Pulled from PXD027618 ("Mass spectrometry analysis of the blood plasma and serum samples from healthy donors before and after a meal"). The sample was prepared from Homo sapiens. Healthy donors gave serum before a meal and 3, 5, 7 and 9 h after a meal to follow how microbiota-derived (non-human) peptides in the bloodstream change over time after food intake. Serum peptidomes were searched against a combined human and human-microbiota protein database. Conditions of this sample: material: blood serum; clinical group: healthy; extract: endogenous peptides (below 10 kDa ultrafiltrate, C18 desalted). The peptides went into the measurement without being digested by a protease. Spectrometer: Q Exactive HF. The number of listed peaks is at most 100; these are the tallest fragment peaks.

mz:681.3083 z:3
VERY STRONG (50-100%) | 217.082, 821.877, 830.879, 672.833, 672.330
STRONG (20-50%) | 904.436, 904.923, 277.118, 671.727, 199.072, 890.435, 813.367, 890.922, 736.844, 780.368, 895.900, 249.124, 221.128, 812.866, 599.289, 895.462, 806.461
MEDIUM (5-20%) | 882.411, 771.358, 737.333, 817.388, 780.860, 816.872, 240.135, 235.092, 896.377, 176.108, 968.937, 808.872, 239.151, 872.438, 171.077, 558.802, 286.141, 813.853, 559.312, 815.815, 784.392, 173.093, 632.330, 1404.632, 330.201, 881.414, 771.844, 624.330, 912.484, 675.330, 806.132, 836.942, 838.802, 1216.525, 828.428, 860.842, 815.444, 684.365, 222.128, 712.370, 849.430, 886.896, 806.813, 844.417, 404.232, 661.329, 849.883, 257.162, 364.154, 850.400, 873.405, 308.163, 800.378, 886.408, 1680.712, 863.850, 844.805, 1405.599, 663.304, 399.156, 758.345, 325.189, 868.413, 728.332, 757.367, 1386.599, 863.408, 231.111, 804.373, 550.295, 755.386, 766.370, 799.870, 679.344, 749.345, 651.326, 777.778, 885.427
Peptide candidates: {"KQFTSSTSYNRGDSTFES": "high"}
Modified residues: none
Molecular formula: C86H128N24O34
Calculated monoisotopic mass: 2040.9025 Da
Error: +0.3 ppm
Taxon: Homo sapiens
Measured neutral mass: 2040.903 Da
Order not fixed by the main ion series: K1-Q2, T4-S6, T7-D13
Annotated peaks: 217.082 -> y(2)-H2O+ | 821.877 -> b(15)-H2O++ | 830.879 -> b(15)++ | 736.844 -> b(13)++ | 780.368 -> b(14)++ | 895.900 -> b(16)-NH3++ | 771.358 -> b(14)-H2O++ | 240.135 -> b(2)-NH3+ | 235.092 -> y(2)+ | 968.937 -> b(17)++ | 239.151 -> b(2)-H2O+ | 771.844 -> b(14)-NH3++ | 404.232 -> b(3)+ | 661.329 -> b(6)-H2O+ | 257.162 -> b(2)+ | 364.154 -> y(3)-H2O+ | 850.400 -> b(8)-NH3+ | 728.332 -> b(13)-NH3++ | 679.344 -> b(6)+